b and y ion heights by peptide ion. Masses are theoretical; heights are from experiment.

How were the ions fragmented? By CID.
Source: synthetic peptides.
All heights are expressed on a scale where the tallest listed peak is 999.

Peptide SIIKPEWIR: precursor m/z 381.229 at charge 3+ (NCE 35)
201.123 552 b2
414.740 158 y6(2+)
471.282 999 y7(2+)
527.824 53 y8(2+)
700.378 368 y5

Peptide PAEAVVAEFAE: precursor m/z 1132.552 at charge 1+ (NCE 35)
369.177 80 b4
468.245 140 b5
566.246 10 y5
567.314 220 b6
638.351 240 b7
665.314 70 y6
764.383 20 y7
767.393 599 b8
835.420 20 y8
914.462 999 b9
964.462 10 y9
985.499 999 b10

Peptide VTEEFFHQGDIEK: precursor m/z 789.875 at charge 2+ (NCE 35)
276.155 60 y2
330.166 30 b3
389.239 280 y3
413.706 40 y7(2+)
459.209 100 b4
487.241 40 y8(2+)
504.266 70 y4
560.775 20 y9(2+)
561.288 559 y5
595.759 30 b10(2+)
606.277 90 b5
625.296 200 y10(2+)
652.301 20 b11(2+)
689.346 859 y6
716.823 50 b12(2+)
740.341 699 y12(2+)
753.345 90 b6
826.405 999 y7
890.404 380 b7
973.474 919 y8
1018.463 340 b8
1075.484 80 b9
1120.542 609 y9
1190.511 579 b10
1249.585 190 y10
1303.595 300 b11
1378.627 200 y11
1432.638 410 b12
1479.675 10 y12

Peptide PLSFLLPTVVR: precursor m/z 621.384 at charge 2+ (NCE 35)
211.144 80 b2
274.187 10 y2
298.176 80 b3
399.266 30 y7(2+)
445.245 80 b4
474.303 20 y4
558.329 280 b5
571.356 999 y5
572.858 210 y10(2+)
671.413 500 b6
684.440 579 y6
768.465 20 b7
797.524 290 y7
944.593 170 y8
968.582 10 b9
1031.625 569 y9
1067.650 20 b10
1144.709 30 y10

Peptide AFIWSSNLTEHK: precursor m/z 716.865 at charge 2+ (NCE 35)
219.113 100 b2
284.172 70 y2
332.197 140 b3
413.214 50 y3
414.714 30 y7(2+)
458.230 20 y8(2+)
514.262 160 y4
518.276 160 b4
551.270 579 y9(2+)
605.308 110 b5
607.812 859 y10(2+)
627.346 70 y5
643.812 20 b11(2+)
681.346 110 y11(2+)
692.340 30 b6
741.389 150 y6
806.383 20 b7
828.421 609 y7
915.453 999 y8
919.467 80 b8
1020.515 40 b9
1101.532 849 y9
1149.557 50 b10
1214.616 150 y10
1286.616 90 b11

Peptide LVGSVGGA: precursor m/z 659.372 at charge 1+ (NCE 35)
204.098 37 y3
213.160 49 b2
270.181 49 b3
303.166 195 y4
357.213 439 b4
390.198 146 y5
447.220 938 y6
456.282 999 b5
513.303 353 b6
546.288 146 y7
570.325 414 b7

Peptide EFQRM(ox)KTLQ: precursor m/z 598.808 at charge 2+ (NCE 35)
245.155 42 y4(2+)
260.160 208 y2
354.660 42 b5(2+)
361.208 62 y3
405.177 42 b3
418.708 83 b6(2+)
460.753 229 y7(2+)
469.232 187 b7(2+)
489.303 229 y4
525.774 999 b8(2+)
534.287 791 y8(2+)
561.278 146 b4
636.339 62 y5
708.313 104 b5
792.440 83 y6
836.408 541 b6
920.498 125 y7
937.456 333 b7
1050.540 770 b8

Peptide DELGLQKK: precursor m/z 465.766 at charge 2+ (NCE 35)
147.113 50 y1
245.077 739 b2
258.679 20 y4(2+)
275.208 70 y2
287.190 30 y5(2+)
343.732 799 y6(2+)
358.161 80 b3
403.266 90 y3
408.253 729 y7(2+)
415.182 100 b4
516.350 100 y4
528.266 60 b5
573.372 999 y5
656.325 50 b6
686.456 669 y6
784.420 30 b7

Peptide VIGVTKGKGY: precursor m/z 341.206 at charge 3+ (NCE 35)
213.160 90 b2
405.229 999 y8(2+)
461.771 200 y9(2+)